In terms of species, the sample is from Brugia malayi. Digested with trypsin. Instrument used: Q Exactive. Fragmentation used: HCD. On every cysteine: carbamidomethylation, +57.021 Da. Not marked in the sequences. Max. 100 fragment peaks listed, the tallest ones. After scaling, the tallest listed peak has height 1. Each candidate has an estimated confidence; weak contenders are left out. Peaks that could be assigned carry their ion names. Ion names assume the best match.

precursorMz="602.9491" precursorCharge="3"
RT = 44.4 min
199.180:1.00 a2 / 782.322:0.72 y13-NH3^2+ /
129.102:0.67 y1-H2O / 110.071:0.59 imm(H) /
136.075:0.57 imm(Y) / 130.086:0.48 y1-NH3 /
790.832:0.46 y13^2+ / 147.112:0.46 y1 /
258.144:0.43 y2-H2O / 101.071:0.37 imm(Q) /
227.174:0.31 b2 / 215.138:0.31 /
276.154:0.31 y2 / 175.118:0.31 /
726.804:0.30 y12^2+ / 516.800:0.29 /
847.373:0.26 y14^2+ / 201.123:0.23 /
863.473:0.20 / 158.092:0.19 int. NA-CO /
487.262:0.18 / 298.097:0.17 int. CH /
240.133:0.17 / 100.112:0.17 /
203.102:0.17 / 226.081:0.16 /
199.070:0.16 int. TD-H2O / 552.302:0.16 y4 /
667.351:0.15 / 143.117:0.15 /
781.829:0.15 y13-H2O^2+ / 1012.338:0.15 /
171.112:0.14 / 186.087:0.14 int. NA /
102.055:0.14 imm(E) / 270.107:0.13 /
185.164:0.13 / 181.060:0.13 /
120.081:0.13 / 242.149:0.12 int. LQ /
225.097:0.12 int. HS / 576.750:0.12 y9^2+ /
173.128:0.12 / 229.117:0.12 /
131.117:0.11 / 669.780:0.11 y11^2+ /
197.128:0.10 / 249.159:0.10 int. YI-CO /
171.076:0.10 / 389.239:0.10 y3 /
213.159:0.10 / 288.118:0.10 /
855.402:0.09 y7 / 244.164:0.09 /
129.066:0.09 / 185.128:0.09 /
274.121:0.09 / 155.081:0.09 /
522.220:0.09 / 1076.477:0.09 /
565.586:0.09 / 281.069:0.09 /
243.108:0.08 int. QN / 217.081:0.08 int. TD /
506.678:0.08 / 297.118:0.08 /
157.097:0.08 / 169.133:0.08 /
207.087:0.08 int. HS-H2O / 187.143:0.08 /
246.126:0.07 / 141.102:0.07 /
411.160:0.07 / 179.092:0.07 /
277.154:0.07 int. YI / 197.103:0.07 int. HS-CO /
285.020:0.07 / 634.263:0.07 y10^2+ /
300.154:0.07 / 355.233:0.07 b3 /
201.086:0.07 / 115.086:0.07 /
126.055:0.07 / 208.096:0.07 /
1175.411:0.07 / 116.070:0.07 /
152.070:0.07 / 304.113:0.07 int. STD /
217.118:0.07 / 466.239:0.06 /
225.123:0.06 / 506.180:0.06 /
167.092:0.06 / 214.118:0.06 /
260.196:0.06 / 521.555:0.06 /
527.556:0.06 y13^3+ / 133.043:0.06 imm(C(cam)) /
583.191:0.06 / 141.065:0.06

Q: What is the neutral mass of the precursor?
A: The value is 1805.825 Da, the product of (m/z − 1.00728) and 3.

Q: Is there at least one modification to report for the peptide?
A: Nope.

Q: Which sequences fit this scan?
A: ILQNADCHSTDYIEK
Probability: 99%